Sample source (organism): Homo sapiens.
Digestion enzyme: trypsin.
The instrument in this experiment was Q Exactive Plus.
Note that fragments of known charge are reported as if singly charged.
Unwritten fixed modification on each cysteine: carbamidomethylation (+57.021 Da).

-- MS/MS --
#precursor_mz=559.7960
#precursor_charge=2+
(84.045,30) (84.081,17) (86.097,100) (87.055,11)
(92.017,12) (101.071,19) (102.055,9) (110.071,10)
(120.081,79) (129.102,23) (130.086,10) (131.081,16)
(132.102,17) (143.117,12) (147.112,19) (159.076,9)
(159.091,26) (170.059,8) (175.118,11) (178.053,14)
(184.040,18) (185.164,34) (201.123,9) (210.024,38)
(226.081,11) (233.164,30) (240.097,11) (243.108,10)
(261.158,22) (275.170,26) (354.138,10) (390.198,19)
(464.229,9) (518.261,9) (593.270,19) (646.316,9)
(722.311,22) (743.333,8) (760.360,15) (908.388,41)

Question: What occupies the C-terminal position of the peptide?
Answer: Leucine or isoleucine (L/I).

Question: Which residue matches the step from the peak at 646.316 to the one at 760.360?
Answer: Gap 114.044: asparagine (N), residue mass 114.043.

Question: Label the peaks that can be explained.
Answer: {"132.102": "y1", "261.158": "b2", "390.198": "b3", "518.261": "b4", "646.316": "b5", "760.360": "b6", "743.333": "b6-NH3", "233.164": "a2", "84.045": "imm. E-H2O", "86.097": "imm. L/I", "87.055": "imm. N", "101.071": "imm. Q", "102.055": "imm. E", "120.081": "imm. F"}

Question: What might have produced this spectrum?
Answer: FLEQQNQVL, probability 99%

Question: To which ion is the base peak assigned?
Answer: m/z 86.097 = imm. L/I; the immonium ion of leucine or isoleucine.

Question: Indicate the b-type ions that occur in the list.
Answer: b2, b3, b4, b5 and b6.

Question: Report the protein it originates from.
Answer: Keratin, type II cytoskeletal 73 (KRT73, Q86Y46), residues 152 to 160 (other genes whose proteins hold it: 6).